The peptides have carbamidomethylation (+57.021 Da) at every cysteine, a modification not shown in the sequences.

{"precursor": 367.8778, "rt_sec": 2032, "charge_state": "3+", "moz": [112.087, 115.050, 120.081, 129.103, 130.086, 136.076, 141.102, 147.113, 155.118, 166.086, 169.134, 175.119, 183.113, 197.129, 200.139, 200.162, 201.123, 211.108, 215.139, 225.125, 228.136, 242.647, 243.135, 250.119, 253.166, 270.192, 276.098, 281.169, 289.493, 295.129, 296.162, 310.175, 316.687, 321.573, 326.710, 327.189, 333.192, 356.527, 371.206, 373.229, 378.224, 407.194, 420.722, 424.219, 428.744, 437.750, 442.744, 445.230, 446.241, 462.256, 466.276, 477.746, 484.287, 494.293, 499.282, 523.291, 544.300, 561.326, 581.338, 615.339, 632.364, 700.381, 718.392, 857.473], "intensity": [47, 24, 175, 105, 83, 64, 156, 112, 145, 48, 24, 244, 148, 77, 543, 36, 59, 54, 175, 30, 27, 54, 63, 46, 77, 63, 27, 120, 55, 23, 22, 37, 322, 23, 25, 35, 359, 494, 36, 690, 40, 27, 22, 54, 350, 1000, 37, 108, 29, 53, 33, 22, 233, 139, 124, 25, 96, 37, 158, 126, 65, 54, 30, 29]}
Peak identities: 112.087: imm(R-NH3) | 175.119: y1 | 200.139: a2 | 211.108: b2-NH3 | 215.139: int IE-CO | 225.125: int IE-H2O | 228.136: b2 | 243.135: int IE | 281.169: y4++ | 316.687: y5++ | 373.229: y6++ | 428.744: y7-H2O++ | 437.750: y7++ | 445.230: y3-NH3 | 462.256: y3 | 494.293: y8++ | 523.291: b5-H2O | 544.300: y4-NH3 | 561.326: y4 | 615.339: y5-NH3 | 632.364: y5 | 857.473: y7-NH3
Possible peptides:
1. NIELAVMRR (prob. 99%)
Chemical formula: C46H84N16O13S; Calculated mass: 1100.6124 Da; Precursor error: -0.8 ppm; Matched intensity: 55%; Cleavages seen: 7 of 8; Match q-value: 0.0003; Observed mass: 1100.612 Da; Stretches of unproven order: M7-R8

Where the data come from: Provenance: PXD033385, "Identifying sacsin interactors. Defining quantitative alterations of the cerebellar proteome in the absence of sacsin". Species listed for the study: Homo sapiens and Mus musculus. The sample: strain: C57BL/6; material: cerebellum; genotype: wild type; extract: whole tissue lysate (8 M urea); method: Orbitrap Exploris 480. Proteins were digested with trypsin. Fragmentation method: HCD.